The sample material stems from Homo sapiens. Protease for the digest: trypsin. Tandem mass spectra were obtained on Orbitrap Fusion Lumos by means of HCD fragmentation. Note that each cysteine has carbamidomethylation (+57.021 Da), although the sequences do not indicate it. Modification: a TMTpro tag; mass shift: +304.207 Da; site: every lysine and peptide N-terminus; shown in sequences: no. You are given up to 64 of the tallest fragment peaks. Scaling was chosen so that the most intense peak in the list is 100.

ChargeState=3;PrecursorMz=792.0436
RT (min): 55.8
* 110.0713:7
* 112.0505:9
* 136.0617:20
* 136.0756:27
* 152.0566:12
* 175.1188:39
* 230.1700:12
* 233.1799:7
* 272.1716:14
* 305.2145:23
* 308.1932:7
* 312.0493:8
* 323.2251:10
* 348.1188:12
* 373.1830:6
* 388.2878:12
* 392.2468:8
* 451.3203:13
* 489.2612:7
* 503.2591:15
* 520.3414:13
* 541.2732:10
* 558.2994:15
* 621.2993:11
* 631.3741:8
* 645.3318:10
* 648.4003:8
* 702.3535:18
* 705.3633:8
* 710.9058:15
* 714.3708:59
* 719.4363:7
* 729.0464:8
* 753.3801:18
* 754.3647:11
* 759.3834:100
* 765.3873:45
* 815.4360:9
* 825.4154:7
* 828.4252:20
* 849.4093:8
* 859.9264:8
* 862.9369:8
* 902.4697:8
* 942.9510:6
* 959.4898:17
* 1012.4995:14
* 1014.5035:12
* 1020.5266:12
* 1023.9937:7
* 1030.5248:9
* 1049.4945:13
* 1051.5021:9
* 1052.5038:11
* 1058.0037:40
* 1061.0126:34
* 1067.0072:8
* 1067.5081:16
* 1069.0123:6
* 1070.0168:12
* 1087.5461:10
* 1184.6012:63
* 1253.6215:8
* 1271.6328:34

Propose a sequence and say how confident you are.
SCS[+79.9663]IDRSPGAGSLGSPASQR (high, 98%)

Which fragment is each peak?
175.1188 y1, 305.2145 intact tag, 373.1830 y3-NH3, 392.2468 b1, 503.2591 b6-H3PO4 2+, 541.2732 y5-NH3, 558.2994 y5, 621.2993 b3-H3PO4, 645.3318 y6, 702.3535 y7, 705.3633 y15-H2O 2+, 714.3708 y15 2+, 759.3834 prec-H3PO4 3+, 815.4360 y8, 828.4252 y17 2+, 849.4093 b5-H3PO4, 859.9264 b15-H3PO4 2+, 862.9369 y18-H3PO4 2+, 902.4697 y9, 942.9510 y19-H3PO4 2+, 959.4898 y10, 1030.5248 y11, 1087.5461 y12, 1184.6012 y13, 1253.6215 y14-H2O, 1271.6328 y14

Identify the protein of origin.
LIM domain kinase 1 (LIMK1, P53667), residues 296 to 315.